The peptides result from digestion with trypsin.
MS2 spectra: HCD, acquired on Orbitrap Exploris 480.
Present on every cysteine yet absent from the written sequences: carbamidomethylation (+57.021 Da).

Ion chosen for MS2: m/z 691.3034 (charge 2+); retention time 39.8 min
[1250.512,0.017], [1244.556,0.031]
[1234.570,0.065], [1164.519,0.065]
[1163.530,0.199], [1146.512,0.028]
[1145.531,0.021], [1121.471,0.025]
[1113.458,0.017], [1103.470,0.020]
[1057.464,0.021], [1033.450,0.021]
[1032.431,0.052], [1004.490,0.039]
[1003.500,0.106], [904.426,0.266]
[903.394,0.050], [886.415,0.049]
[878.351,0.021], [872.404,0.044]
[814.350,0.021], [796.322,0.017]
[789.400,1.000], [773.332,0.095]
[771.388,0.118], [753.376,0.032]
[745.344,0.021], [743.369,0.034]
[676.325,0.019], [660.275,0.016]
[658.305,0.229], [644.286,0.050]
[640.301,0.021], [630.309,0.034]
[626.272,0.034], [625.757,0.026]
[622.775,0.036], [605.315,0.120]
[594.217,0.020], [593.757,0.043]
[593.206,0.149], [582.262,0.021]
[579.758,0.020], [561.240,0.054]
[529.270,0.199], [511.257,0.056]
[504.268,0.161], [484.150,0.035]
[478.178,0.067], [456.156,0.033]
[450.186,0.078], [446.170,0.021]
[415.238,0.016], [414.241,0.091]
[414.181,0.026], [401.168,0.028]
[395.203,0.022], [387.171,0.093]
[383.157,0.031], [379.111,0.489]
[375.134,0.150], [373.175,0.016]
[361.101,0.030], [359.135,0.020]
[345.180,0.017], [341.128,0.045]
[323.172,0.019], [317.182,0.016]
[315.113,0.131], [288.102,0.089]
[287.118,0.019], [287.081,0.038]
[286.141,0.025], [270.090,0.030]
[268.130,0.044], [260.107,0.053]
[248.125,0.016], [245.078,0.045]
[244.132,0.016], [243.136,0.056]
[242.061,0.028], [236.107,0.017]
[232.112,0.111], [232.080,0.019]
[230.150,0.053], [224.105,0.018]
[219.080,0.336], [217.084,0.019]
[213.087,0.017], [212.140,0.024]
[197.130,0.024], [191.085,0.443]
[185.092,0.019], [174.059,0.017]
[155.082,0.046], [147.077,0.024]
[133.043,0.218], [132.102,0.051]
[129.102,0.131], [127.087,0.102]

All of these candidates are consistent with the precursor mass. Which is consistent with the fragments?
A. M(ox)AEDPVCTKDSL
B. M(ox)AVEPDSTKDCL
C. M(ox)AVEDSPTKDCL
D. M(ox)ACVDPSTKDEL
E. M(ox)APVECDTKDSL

Chosen: D (M(ox)ACVDPSTKDEL).

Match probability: 99%
Ions assigned:
132.102  y1
504.268  y4
605.315  y5
789.400  y7
395.203  y7(2+)
904.426  y8
1003.500  y9
1163.530  y10
582.262  y10(2+)
1234.570  y11
219.080  b2
379.111  b3
478.178  b4
593.206  b5
878.351  b8
1121.471  b10
561.240  b10(2+)
1250.512  b11
625.757  b11(2+)
243.136  y2-18
771.388  y7-18
886.415  y8-18
1145.531  y10-18
1146.512  y10-17
155.082  b2-64
315.113  b3-64
361.101  b3-18
414.181  b4-64
1057.464  b10-64
1103.470  b10-18
191.085  a2
450.186  a4
185.092  internal PS
212.140  internal TK-18
213.087  internal DP
217.084  internal DE-28
230.150  internal TK
232.112  internal CV-28
244.132  internal KD
245.078  internal DE
260.107  internal CV
268.130  internal PST-18
286.141  internal PST
317.182  internal STK
345.180  internal TKD
373.175  internal KDE
375.134  internal CVD
401.168  internal DPST
446.170  internal ACVD
658.305  internal PSTKDE
133.043  C(cam) immonium